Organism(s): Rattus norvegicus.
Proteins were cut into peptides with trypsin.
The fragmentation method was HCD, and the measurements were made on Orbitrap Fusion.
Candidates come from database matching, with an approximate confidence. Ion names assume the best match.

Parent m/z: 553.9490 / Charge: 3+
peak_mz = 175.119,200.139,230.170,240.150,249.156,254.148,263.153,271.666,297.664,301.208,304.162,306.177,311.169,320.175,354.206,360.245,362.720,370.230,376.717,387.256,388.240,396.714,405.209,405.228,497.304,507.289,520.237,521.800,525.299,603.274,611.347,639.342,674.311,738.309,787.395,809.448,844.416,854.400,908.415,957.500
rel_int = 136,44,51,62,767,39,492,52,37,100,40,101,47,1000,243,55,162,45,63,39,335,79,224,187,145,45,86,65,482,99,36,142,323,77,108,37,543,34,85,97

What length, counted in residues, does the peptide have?
13 amino acid residues.

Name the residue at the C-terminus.
R, that is, arginine.

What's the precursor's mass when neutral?
Subtract 1.00728 from the m/z and multiply the result by 3: 1658.825 Da.

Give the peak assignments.
* 175.12 = y1
* 230.17 = cleaved tag
* 254.15 = b3-H2O++
* 263.15 = b3++
* 301.21 = b1
* 304.16 = y2
* 311.17 = b4-H2O++
* 320.18 = b4++
* 360.25 = a2
* 370.23 = b2-H2O
* 376.72 = b5++
* 388.24 = b2
* 396.71 = b6-NH3++
* 405.21 = y3
* 405.23 = b6++
* 497.30 = a3
* 507.29 = b3-H2O
* 520.24 = y4
* 525.30 = b3
* 603.27 = y5-CH4SO
* 611.35 = a4
* 639.34 = b4
* 674.31 = y6-CH4SO
* 738.31 = y6
* 787.40 = y7-CH4SO
* 809.45 = b6
* 844.42 = y8-CH4SO
* 908.42 = y8
* 957.50 = y9-CH4SO

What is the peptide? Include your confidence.
* [+229.1629]-ASHNIGIAM[+15.9949]DTER	0.99